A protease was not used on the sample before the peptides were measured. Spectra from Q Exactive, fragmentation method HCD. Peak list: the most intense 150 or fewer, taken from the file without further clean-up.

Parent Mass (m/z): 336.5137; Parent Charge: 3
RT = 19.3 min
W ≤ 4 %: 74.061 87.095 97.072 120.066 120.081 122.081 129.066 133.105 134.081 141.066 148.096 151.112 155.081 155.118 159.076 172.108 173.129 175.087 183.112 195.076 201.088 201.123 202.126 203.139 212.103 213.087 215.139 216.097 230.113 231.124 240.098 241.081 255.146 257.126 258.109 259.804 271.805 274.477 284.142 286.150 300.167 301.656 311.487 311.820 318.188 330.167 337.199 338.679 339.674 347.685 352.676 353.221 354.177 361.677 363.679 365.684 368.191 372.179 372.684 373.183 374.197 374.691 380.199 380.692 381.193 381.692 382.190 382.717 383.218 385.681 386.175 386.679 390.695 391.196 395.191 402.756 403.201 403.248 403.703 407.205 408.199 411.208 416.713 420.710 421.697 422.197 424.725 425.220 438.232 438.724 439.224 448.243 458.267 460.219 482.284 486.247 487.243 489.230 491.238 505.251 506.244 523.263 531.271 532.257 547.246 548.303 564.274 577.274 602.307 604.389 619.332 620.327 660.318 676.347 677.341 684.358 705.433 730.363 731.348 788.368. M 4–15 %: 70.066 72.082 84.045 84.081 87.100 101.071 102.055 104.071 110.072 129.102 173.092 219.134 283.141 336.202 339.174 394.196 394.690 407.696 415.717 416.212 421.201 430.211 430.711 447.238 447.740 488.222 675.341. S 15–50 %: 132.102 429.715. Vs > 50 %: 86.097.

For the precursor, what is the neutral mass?
1006.519 Da; that is (m/z − 1.00728) times 3.

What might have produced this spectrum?
QEKHPGQAL, probable

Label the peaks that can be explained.
86.097 imm L/I, 132.102 y1, 429.715 b8-H2O++, 394.196 b7-H2O++, 430.211 b8-NH3++, 394.690 b7-NH3++, 70.066 imm P, 84.081 imm K-NH3, 84.045 imm E-H2O, 283.141 int PGQ, 110.072 imm H, 101.071 a1, 339.174 b6++, 102.055 imm E, 87.100 imm L/I isotope, 430.711 b8-NH3++ isotope, 403.201 b7++, 241.081 b2-NH3, 155.081 int PG, 438.724 b8++, 354.177 int PGQA, 395.191 b7-NH3++ isotope, 505.251 b4-H2O, 506.244 b4-NH3, 677.341 b6, 339.674 b6++ isotope, 258.109 b2, 203.139 y2, 403.703 b7++ isotope, 660.318 b6-NH3, 230.113 a2, 133.105 y1 isotope, 240.098 b2-H2O, 523.263 b4, 602.307 b5-H2O, 788.368 b7-NH3, 439.224 b8++ isotope, 284.142 int PGQ isotope, 301.656 b5-H2O++, 330.167 b6-H2O++, 257.126 int GQA, 368.191 b3-H2O

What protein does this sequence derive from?
Trimethylguanosine synthase (TGS1, Q96RS0), residues 215 to 223.

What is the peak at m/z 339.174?
m/z 339.174 = b6++; the first 6 residues (QEKHPG), charge 2+.